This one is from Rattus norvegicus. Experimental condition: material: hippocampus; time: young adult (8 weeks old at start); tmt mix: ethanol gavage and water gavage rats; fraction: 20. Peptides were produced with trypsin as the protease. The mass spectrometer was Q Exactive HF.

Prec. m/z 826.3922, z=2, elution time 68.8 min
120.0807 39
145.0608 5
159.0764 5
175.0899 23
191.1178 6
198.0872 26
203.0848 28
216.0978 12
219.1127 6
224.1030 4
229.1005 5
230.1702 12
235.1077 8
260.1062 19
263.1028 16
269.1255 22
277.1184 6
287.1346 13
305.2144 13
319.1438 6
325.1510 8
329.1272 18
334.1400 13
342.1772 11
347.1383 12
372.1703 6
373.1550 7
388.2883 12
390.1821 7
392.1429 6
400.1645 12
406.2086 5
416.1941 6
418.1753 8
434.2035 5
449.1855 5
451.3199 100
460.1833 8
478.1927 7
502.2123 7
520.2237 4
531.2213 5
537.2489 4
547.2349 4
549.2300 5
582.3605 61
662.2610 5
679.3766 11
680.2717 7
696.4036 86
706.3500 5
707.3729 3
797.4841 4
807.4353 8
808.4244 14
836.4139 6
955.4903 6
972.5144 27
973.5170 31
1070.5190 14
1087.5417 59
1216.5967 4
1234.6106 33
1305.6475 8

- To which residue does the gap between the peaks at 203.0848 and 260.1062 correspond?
  The residue matching the gap of 57.0214 is glycine (G), residue mass 57.0215.

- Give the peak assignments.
  451.3199 y1, 582.3605 y2, 696.4036 y3, 972.5144 y5, 1087.5417 y6, 1234.6106 y7, 1305.6475 y8, 203.0848 b2, 260.1062 b3, 347.1383 b4, 418.1753 b5, 680.2717 b7, 679.3766 y3-NH3, 807.4353 y4-H2O, 808.4244 y4-NH3, 955.4903 y5-NH3, 1070.5190 y6-NH3, 1216.5967 y7-H2O, 329.1272 b4-H2O, 400.1645 b5-H2O, 547.2349 b6-H2O, 662.2610 b7-H2O, 175.0899 a2, 319.1438 a4, 390.1821 a5, 145.0608 int GS, 159.0764 int SA, 191.1178 int AF-CO, 198.0872 int AGS-H2O, 216.0978 int AGS, 219.1127 int AF, 235.1077 int FD-CO, 263.1028 int FD, 277.1184 int FE, 287.1346 int AGSA, 334.1400 int AFD, 392.1429 int DFE, 120.0807 F immonium, 305.2144 cleaved tag, 973.5170 y5 M+1

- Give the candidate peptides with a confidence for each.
  MAGSAFDFENMK(+304.21)
How sure: confident, 99%

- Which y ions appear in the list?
  y1, y2, y3, y5, y6, y7 and y8.